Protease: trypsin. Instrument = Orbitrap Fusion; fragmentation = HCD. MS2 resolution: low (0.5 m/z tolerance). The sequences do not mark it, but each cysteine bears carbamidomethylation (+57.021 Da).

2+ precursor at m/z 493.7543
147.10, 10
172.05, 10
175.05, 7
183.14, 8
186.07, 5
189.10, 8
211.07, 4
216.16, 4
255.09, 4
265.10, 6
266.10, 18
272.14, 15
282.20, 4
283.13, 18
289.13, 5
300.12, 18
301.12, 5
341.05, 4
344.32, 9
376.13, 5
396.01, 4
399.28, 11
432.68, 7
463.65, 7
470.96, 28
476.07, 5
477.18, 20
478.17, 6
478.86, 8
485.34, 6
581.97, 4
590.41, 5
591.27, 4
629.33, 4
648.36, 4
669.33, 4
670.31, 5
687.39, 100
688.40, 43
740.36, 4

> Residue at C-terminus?
R (arginine).

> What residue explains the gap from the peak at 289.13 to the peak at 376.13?
The gap equals 87.00 and corresponds to serine (S), which has a residue mass of 87.03.

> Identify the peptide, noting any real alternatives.
1. NGQPITSGGR - 99%

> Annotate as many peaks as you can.
b(2): 172.05
y(1): 175.05
a(3) or y(3)-NH3: 272.14
b(3)-H2O: 282.20
b(3)-NH3: 283.13
y(3): 289.13
b(3): 300.12
y(7)++: 344.32
y(4): 376.13
y(8)-H2O++: 399.28
y(5): 477.18
y(5) isotope: 478.17
y(6): 590.41
y(7)-H2O: 669.33
y(7): 687.39
y(7) isotope: 688.40